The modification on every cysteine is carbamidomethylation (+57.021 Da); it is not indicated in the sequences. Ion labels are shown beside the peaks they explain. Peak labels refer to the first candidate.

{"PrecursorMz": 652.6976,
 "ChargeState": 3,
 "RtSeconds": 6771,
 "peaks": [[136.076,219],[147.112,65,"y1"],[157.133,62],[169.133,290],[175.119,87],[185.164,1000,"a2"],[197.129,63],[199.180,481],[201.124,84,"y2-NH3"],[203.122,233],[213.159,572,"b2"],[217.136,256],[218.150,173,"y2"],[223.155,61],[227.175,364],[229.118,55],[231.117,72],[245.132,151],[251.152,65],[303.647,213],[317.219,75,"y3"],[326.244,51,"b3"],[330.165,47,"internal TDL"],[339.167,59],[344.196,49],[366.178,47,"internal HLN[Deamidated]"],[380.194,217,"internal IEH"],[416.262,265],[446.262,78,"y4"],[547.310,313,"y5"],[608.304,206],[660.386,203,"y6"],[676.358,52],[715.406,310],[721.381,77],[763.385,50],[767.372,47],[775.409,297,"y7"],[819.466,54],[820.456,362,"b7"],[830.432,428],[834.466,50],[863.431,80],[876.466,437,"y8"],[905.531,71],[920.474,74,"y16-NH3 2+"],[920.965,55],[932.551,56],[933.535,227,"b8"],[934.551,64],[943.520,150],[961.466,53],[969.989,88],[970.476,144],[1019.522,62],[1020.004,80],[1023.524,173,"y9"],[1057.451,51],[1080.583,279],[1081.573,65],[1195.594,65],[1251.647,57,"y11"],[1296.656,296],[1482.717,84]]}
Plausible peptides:
1) VLIEHLN[Deamidated]LFTDLTEVAK (confident, 98%)
Modified residues: deamidation on N7; Chemical formula: C90H146N20O28; Calculated monoisotopic mass: 1955.0615 Da; Mass error: +4.8 ppm; Share of listed intensity explained: 43%; Bonds covered: 13 of 16; Neutral mass: 1955.071 Da; Residues the ladder does not order: V1-L2, E4-L6

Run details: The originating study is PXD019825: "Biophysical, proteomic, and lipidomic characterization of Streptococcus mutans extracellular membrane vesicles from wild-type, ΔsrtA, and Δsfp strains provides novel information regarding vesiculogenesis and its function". The sample derives from Streptococcus mutans serotype C. Sample conditions: material: cytoplasmic membrane; medium: Terleckyj defined medium; genotype: srtA deletion. The enzyme used for digestion was trypsin. MS used: Q Exactive HF.